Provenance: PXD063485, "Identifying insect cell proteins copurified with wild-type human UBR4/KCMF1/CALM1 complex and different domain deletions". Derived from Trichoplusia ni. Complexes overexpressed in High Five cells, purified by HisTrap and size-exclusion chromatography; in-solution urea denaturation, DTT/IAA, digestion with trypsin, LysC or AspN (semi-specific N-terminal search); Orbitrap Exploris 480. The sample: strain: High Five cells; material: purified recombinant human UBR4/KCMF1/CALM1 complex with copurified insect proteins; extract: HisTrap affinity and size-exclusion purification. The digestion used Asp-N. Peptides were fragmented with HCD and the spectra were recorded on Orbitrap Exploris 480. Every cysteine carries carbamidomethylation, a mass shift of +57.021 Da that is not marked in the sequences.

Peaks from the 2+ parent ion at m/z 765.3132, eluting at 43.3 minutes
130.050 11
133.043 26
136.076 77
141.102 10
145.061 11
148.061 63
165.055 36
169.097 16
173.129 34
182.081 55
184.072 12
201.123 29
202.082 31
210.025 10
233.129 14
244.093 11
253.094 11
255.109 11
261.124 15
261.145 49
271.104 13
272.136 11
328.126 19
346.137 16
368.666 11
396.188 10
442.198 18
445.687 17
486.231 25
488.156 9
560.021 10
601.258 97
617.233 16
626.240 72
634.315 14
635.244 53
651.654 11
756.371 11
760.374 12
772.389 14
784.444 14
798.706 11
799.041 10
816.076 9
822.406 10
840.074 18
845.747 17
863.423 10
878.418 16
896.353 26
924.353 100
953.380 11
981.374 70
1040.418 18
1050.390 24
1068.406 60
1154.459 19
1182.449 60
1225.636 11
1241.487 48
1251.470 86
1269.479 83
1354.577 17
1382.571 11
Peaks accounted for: 148.061 y1; 261.145 y2; 272.136 b2; 486.231 b4; 601.258 b5; 924.353 b7; 981.374 b8; 1068.406 b9; 1182.449 b10; 1269.479 b11; 635.244 b11(2+); 1382.571 b12; 130.050 y1-H2O; 255.109 b2-NH3; 1050.390 b9-H2O; 1251.470 b11-H2O; 626.240 b11-H2O(2+); 896.353 a7; 953.380 a8; 1040.418 a9; 1154.459 a10; 1241.487 a11; 1354.577 a12; 145.061 internal GS; 173.129 internal SL-CO; 184.072 internal SN-H2O; 201.123 internal SL; 202.082 internal SN; 346.137 internal GSNS; 133.043 imm. C(cam); 136.076 imm. Y
Likeliest peptide: DRVDDYCGSNSLE, probability 99%
Modifications: only the fixed ones
Mass error: +1.2 ppm
Cleavages seen: 9 of 12
Protein: Uncharacterized protein LOC113496134 (LOC113496134, A0A7E5VRY9)
Taxon: Trichoplusia ni
Order not shown by the fragments: D1-R2, V3-D4, Y6-C7